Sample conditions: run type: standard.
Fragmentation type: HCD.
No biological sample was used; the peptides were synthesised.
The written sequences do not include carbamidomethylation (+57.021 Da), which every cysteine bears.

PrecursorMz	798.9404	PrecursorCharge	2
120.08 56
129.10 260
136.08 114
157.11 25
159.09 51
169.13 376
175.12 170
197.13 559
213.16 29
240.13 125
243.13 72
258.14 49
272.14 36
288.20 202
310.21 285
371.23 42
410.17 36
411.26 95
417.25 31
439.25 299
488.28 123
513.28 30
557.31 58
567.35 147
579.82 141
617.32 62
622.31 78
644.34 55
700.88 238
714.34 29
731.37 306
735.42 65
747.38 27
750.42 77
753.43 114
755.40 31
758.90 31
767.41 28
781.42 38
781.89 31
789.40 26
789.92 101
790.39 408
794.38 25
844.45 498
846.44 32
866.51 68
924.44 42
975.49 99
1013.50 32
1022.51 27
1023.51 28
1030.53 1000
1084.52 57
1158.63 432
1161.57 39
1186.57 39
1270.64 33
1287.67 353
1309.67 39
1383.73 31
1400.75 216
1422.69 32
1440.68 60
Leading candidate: PVLEKWLNEAELR [almost certain]
Mods: none | Monoisotopic mass: 1595.8671 Da | Intensity explained: 78% | Bonds covered: 12 of 12 | Precursor neutral mass: 1595.866 Da | Stretches of unproven order: none
What each peak is: {"1030.53": "y8", "197.13": "b2", "844.45": "y7", "1158.63": "y9", "169.13": "a2", "1287.67": "y10", "731.37": "y6", "439.25": "b4", "310.21": "b3", "700.88": "y11++", "1400.75": "y11", "288.20": "y2", "175.12": "y1", "567.35": "b5", "579.82": "y9++", "240.13": "internal-EK-H2O", "488.28": "y4", "753.43": "b6", "411.26": "a4", "750.42": "y12++", "243.13": "internal-LE", "866.51": "b7", "735.42": "b6-H2O", "617.32": "y5", "557.31": "internal-LEKW", "644.34": "y10++", "159.09": "imm(W)", "258.14": "internal-EK", "371.23": "internal-LEK", "1309.67": "b11", "1270.64": "y10-NH3", "1013.50": "y8-NH3", "1383.73": "y11-NH3", "417.25": "y3", "714.34": "y6-NH3", "213.16": "internal-VL", "157.11": "y1-H2O"}